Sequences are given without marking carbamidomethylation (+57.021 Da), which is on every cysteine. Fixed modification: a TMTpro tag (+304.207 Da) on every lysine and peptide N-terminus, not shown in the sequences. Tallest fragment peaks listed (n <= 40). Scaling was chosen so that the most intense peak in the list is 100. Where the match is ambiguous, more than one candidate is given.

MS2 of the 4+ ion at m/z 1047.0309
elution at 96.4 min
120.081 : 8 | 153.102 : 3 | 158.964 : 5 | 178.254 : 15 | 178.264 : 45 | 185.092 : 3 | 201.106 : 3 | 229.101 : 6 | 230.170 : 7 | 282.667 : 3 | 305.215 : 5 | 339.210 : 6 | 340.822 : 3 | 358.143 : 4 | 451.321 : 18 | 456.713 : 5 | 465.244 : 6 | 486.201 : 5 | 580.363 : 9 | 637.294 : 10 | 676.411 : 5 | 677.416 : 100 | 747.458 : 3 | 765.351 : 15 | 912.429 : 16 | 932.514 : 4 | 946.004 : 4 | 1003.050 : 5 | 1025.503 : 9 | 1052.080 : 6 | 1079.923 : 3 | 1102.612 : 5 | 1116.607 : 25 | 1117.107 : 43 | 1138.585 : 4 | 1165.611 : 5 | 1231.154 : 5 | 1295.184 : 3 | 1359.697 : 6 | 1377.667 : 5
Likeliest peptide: CGDGAFLLTTTPRPVIVEPMEQFDDEDGLPEK
Estimated confidence: high, 90%
PTMs: only the fixed ones
Calculated monoisotopic mass: 4184.0943 Da
Intensity explained: 70%
Backbone bonds with an ion: 13 of 31
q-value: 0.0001
Protein match: Paraspeckle component 1 (Pspc1, Q8R326)
Protein positions: 215-246
Precursor neutral mass: 4184.094 Da
Marked peaks:
120.081 : 8 "imm(F)" | 153.102 : 3 "n/a" | 158.964 : 5 "n/a" | 178.254 : 15 "n/a" | 178.264 : 45 "n/a" | 185.092 : 3 "n/a" | 201.106 : 3 "int(PM-CO)" | 229.101 : 6 "int(PM)" | 230.170 : 7 "n/a" | 282.667 : 3 "n/a" | 305.215 : 5 "cleaved tag" | 339.210 : 6 "y3²⁺" | 340.822 : 3 "n/a" | 358.143 : 4 "int(EPM)" | 451.321 : 18 "y1" | 456.713 : 5 "n/a" | 465.244 : 6 "b1" | 486.201 : 5 "int(PMEQ)" | 580.363 : 9 "y2" | 637.294 : 10 "b3" | 676.411 : 5 "n/a" | 677.416 : 100 "y3" | 747.458 : 3 "n/a" | 765.351 : 15 "b5" | 912.429 : 16 "b6" | 932.514 : 4 "n/a" | 946.004 : 4 "b15²⁺" | 1003.050 : 5 "n/a" | 1025.503 : 9 "b7" | 1052.080 : 6 "b17²⁺" | 1079.923 : 3 "n/a" | 1102.612 : 5 "n/a" | 1116.607 : 25 "b18²⁺" | 1117.107 : 43 "b18²⁺ M+1" | 1138.585 : 4 "b8" | 1165.611 : 5 "n/a" | 1231.154 : 5 "n/a" | 1295.184 : 3 "b21²⁺" | 1359.697 : 6 "n/a" | 1377.667 : 5 "n/a"

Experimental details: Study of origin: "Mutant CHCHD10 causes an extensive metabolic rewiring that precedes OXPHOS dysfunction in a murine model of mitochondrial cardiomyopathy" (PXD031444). The sample originates from Mus musculus. Sample details: material: heart. Peptides were produced with trypsin as the protease. Instrument: Orbitrap Fusion Lumos, HCD.